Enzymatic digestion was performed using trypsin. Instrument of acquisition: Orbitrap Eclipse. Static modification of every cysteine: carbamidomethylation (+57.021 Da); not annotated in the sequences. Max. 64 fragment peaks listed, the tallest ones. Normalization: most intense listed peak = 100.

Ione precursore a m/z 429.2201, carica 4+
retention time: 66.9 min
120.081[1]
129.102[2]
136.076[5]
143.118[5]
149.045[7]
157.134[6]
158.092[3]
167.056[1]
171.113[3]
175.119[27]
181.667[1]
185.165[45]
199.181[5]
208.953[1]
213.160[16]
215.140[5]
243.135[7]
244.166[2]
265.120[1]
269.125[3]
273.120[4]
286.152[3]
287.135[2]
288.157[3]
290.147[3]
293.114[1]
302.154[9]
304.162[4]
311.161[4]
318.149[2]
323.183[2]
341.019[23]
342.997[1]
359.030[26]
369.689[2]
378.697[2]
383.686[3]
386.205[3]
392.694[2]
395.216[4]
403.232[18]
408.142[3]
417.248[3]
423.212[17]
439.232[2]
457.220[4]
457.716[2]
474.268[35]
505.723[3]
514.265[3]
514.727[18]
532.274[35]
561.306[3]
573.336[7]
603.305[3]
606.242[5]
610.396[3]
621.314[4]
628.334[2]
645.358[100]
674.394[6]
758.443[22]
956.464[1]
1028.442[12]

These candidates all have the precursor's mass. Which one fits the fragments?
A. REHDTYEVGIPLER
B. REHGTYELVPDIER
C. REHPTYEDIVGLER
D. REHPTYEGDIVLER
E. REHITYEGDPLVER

Best fit: C
Tally of matched b and y ions: 5 for A, 6 for B, 12 for C, 9 for D and 5 for E.

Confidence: 99%
Fragment matches:
136.076  imm. Y
158.092  y1-NH3
175.119  y1
269.125  b2-NH3
286.152  b2
287.135  y2-NH3
302.154  b5-H2O^2
304.162  y2
311.161  b5^2
383.686  b6-H2O^2
392.694  b6^2
395.216  a3
408.142  internal YED
417.248  y3
423.212  b3
474.268  y4
505.723  b8-H2O^2
514.727  b8^2
573.336  y5
603.305  b5-H2O
606.242  internal PTYED
621.314  b5
1028.442  b8
Likely interfering peptide: VLLEIDR/2 at m/z 429.26, with b2 213.160, y2 290.147, y3 403.232, y4 532.274, y5 645.358, y6 758.443